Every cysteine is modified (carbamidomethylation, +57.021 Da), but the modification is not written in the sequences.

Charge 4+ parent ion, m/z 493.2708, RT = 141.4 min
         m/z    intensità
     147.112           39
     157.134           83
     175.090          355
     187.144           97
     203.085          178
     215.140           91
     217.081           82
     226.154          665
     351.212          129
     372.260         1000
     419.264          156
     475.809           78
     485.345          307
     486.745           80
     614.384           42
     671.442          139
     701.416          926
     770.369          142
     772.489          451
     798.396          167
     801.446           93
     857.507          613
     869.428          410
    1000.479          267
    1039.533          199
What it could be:
#1 MAIMHPYGVIGVSELPKK [probable, 90%]
PTMs: none
Molecular formula: C90H148N22O23S2
Calculated mass: 1969.0529 Da
Error: +0.6 ppm
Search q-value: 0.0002
Taxon: Pseudomonas putida
Measured neutral mass: 1969.054 Da
Stretches of unproven order: M1-A2, I3-V9, G11-V12, P16-K17
Peak assignments: 147.112 (y1), 175.090 (a2), 203.085 (b2), 217.081 (SE internal), 226.154 (PK internal), 351.212 (y6(2+)), 372.260 (y3), 485.345 (y4), 614.384 (y5), 701.416 (y6), 857.507 (y8), 1000.479 (b9)

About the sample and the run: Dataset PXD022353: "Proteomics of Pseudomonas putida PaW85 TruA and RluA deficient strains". The analysed material came from Pseudomonas putida KT2440. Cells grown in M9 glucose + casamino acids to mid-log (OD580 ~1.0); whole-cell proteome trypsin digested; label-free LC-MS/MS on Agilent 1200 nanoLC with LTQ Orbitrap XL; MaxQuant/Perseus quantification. Experimental condition: strain: PaW85 (KT2440 isogenic); material: whole cells; genotype: wild type; medium: M9 glucose + casamino acids; time: mid-log phase. Protein cleavage by trypsin. These spectra were measured on LTQ Orbitrap XL.